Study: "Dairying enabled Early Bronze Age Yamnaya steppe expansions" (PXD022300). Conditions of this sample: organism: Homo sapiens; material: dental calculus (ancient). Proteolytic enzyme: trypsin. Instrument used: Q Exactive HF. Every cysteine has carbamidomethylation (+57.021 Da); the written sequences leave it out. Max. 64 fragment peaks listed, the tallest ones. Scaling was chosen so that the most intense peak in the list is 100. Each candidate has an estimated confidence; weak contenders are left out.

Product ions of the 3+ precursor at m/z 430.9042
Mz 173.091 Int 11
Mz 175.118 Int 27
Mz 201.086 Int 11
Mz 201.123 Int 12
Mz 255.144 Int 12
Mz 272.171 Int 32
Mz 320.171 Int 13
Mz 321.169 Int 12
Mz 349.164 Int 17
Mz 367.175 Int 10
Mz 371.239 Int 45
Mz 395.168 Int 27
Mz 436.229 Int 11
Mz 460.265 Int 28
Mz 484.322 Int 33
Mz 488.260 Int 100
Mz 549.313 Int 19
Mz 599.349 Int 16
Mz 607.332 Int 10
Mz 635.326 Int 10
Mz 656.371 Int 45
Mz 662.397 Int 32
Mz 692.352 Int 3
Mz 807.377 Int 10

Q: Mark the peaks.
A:
175.118  y1
272.171  y2
371.239  y3
484.322  y4
599.349  y5
656.371  y6
320.171  b2
488.260  b4
635.326  b5
692.352  b6
807.377  b7
255.144  y2-NH3
460.265  a4
607.332  a5

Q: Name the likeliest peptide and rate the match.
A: RYPAFGN(+0.98)LVPR, firm, 99%

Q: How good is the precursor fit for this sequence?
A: Calculated m/z: 430.9033; error: +2.1 ppm.

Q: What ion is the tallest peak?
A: At m/z 488.260: b4, corresponding to the first 4 residues (RYPA), charge 1+.

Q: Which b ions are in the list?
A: b2, b4, b5, b6 and b7.

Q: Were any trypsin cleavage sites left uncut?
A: 1 skipped, after R1.